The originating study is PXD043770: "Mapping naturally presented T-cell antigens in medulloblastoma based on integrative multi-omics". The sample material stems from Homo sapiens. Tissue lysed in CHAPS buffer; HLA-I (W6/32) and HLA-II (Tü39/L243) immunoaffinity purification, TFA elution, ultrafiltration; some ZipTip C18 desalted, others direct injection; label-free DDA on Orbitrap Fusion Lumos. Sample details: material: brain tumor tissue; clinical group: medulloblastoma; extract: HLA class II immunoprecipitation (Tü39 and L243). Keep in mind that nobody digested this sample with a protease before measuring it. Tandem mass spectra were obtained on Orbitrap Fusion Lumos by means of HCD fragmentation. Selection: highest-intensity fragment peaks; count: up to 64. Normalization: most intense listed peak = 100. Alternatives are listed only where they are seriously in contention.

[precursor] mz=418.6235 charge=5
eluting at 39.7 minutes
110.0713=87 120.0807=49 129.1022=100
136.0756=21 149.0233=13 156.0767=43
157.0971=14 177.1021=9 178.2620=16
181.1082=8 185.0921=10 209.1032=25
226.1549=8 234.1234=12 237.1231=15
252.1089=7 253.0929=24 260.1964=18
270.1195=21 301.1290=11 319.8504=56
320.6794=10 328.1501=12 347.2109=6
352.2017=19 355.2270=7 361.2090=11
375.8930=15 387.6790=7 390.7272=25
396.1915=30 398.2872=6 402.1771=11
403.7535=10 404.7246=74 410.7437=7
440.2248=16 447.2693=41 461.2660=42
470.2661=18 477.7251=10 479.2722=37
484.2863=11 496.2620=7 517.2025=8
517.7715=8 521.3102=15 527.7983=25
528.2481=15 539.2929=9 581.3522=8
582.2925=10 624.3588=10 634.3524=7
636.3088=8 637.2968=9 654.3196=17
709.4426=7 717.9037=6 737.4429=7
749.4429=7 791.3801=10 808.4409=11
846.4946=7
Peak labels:
- immonium H, 110.0713
- immonium Y, 136.0756
- y1, 156.0767
- b3++, 157.0971
- b2, 185.0921
- int. PK, 226.1549
- y2-H2O, 252.1089
- y2-NH3, 253.0929
- y2, 270.1195
- int. YH, 301.1290
- b6++, 320.6794
- b4-H2O, 352.2017
- y7-NH3++, 387.6790
- y7++, 396.1915
- int. TYH, 402.1771
- b8++, 404.7246
- y4, 440.2248
- b9++, 461.2660
- y8++, 477.7251
- int. TYHD, 517.2025
- y9++, 528.2481
- y5, 539.2929
- y6-H2O, 636.3088
- y6-NH3, 637.2968
- y6, 654.3196
- y7, 791.3801
- b8, 808.4409
Top hit: SPKGNRPAILTYHDVGLNH - confident
Mods: none
Elemental formula: C92H145N29O27
Intensity explained: 46%
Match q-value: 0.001
Residues whose order the peaks leave open: S1-P2, G4-R6, P7-A8, G16-L17